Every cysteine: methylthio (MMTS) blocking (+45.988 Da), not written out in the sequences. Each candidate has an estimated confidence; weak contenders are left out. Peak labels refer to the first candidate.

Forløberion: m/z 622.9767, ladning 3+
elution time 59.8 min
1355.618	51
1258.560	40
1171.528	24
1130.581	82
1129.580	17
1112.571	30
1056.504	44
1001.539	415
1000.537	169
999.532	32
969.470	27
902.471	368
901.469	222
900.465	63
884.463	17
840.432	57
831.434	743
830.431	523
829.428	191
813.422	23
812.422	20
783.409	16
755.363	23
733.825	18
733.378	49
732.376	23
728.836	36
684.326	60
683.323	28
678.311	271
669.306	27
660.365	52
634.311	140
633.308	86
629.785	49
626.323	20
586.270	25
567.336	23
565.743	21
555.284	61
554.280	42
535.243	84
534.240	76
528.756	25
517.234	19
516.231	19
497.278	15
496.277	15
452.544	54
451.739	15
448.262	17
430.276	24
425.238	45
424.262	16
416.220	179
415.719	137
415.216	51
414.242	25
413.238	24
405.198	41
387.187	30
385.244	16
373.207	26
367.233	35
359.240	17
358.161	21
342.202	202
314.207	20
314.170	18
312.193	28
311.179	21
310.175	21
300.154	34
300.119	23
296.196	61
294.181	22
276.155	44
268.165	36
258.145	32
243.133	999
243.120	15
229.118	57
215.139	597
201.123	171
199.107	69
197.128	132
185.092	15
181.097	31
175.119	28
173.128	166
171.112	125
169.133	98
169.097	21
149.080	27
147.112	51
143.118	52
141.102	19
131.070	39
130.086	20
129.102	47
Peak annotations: 175.12 (y1 +R), 359.24 (y3 +AL), 430.28 (y4 +A), 567.34 (y5 +H), 783.41 (y7 +SE), 840.43 (y8 +G), 969.47 (y9 +E), 1056.50 (y10 +S), 528.76 (y10++), 586.27 (y11++ +D), 1258.56 (y12 +S), 629.79 (y12++), 1355.62 (y13 +P), 678.31 (y13++), 728.84 (y14++ +T), 201.12 (b2 +SI), 314.21 (b3 +L), 669.31 (y13-H2O++), 296.20 (b3-H2O), 173.13 (a2)
Interpretation: SILPTPSDSEGSEHAALR, 0.90
Mods: none | Elemental formula: C78H127N23O30 | Calculated monoisotopic mass: 1865.9119 Da | Intensity explained: 14% | Bonds covered: 14 of 17 | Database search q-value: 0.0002 | Order not shown by the fragments: S1-I2, S12-E13, A16-L17

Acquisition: The sample was taken from Marchantia polymorpha. Proteolysis: trypsin. Run on Orbitrap Exploris 480, fragmented with HCD.